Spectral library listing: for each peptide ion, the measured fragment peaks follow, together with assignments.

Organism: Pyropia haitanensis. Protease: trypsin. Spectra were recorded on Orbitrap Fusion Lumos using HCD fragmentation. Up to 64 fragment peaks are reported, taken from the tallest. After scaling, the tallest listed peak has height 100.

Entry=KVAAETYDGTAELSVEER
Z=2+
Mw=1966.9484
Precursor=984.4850
ProductMz | Abundance | annotation
178.2248 | 100 | 
1090.5527 | 32 | y10
1368.6312 | 28 | y12
1469.6777 | 28 | y13
1740.7837 | 22 | y16
1091.5416 | 18 | 
1205.6134 | 18 | 
1669.7772 | 17 | y15
1598.7208 | 15 | y14
1470.6544 | 14 | 
304.1636 | 14 | y2
732.4007 | 13 | y6
619.3035 | 11 | y5
175.1158 | 10 | y1
763.6469 | 10 | 
Probability: 99%

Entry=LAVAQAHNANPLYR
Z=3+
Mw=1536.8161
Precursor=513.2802
ProductMz | Abundance | annotation
178.2293 | 100 | 
677.3577 | 88 | y12++
627.8240 | 87 | y11++
847.4518 | 84 | y7
157.1330 | 78 | a2
744.3793 | 78 | 
984.5065 | 78 | y8
490.7405 | 72 | 
712.8795 | 67 | y13++
1055.5510 | 61 | y9
185.1279 | 59 | b2
477.7633 | 58 | 
548.3189 | 55 | y4
857.4813 | 50 | 
504.2506 | 50 | 
492.7553 | 46 | y8++
985.4930 | 45 | 
583.7955 | 41 | y10-NH3++
1056.5226 | 38 | 
503.7568 | 38 | 
175.1192 | 35 | y1
483.2353 | 35 | 
733.3975 | 33 | y6
647.3110 | 33 | 
169.0963 | 29 | 
646.8055 | 29 | 
662.3539 | 28 | y5
678.3439 | 27 | 
858.4605 | 27 | b9-H2O
493.2633 | 26 | 
572.3257 | 25 | 
942.5009 | 24 | 
528.2742 | 24 | y9++
141.1021 | 24 | 
619.3065 | 23 | y11-NH3++
200.1043 | 23 | int(AQ)
482.2288 | 23 | 
338.1818 | 22 | y2
1002.5112 | 20 | 
583.2933 | 20 | 
830.4126 | 19 | y7-NH3
806.4125 | 19 | 
143.1184 | 17 | int(AV-CO)
204.4428 | 17 | 
482.7384 | 17 | 
801.3904 | 17 | 
825.3852 | 17 | 
183.1495 | 17 | 
171.1115 | 17 | int(AV)
393.0817 | 13 | 
152.0318 | 11 | 
Probability: 99%